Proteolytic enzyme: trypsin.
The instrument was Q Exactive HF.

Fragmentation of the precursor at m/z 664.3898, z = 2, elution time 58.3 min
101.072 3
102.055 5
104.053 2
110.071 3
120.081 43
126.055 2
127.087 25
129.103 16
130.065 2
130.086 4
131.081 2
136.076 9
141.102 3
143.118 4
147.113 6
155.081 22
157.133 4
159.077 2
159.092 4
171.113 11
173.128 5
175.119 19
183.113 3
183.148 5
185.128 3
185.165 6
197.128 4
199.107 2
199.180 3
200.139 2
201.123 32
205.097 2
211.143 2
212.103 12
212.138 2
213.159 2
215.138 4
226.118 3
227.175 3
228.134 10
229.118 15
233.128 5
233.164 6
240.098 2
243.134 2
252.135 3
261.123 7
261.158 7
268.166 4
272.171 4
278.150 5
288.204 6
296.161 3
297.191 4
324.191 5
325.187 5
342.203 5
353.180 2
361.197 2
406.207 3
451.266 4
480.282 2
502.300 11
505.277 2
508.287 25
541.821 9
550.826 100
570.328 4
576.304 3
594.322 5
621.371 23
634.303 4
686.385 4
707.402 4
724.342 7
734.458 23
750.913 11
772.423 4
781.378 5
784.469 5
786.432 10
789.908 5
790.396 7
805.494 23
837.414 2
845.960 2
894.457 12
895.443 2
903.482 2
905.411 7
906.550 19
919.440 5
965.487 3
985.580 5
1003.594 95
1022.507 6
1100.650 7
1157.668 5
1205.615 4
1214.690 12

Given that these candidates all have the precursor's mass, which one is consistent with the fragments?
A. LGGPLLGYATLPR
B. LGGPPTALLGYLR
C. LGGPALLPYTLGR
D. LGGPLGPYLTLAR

Answer B: LGGPPTALLGYLR.

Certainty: 99%
Matched peaks:
y1 +R	175.119
y2 +L	288.204
y3 +Y	451.266
y4 +G	508.287
y5 +L	621.371
y6 +L	734.458
y7 +A	805.494
y9 +PT	1003.594
y9^2	502.300
y10 +P	1100.650
y10^2	550.826
y11 +G	1157.668
y12 +G	1214.690
b2 +LG	171.113
b3 +G	228.134
b4 +P	325.187
b7 +PTA	594.322
b8 +L	707.402
y9-18	985.580
y10-18^2	541.821
y11-18^2	570.328
b6-18	505.277
a2	143.118
a3	200.139
a4	297.191
internal-GP-28	127.087
internal-GP	155.081
internal-AL-28	157.133
internal-AL	185.128
internal-PT	199.107
internal-LL-28	199.180
internal-GGP	212.103
internal-LL	227.175
internal-GPP	252.135
internal-PPT-18	278.150
internal-PPT	296.161
internal-GPPT	353.180
internal-PPTAL	480.282
Y immonium	136.076